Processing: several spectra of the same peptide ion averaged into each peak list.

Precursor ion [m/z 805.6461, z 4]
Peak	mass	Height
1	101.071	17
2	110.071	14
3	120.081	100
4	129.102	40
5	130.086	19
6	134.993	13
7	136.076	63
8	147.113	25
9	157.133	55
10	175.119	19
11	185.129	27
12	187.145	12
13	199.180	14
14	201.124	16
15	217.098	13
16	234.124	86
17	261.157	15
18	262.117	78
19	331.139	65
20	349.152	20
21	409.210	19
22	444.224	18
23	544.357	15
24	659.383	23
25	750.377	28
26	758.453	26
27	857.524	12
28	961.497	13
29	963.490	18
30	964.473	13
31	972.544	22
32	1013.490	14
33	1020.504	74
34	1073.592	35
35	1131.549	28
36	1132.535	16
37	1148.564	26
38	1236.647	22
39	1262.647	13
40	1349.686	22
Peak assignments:
y1 +R	175.12
y4 +LQK	544.36
y5 +D	659.38
y6 +V	758.45
y7 +V	857.52
y8 +D	972.54
y9 +T	1073.59
y10 +Y	1236.65
b2 +AL	185.13
y23-H2O(2+)	1349.69
a2	157.13
imm. Q	101.07
imm. F	120.08
imm. Y	136.08
Plausible peptides:
- ALFGDNTTKGMDQYAEQLYTDVVDLQKR - fairly confident
Mods: none
Formula: C140H219N37O48S
Monoisotopic mass: 3218.5554 Da
Share of listed intensity explained: 39%
Bonds covered: 9 of 27
Species: Escherichia coli
Residues the ladder does not order: A1-L2, F3-L18, L25-K27

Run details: Sample organism: Escherichia coli. How were the ions fragmented? By HCD.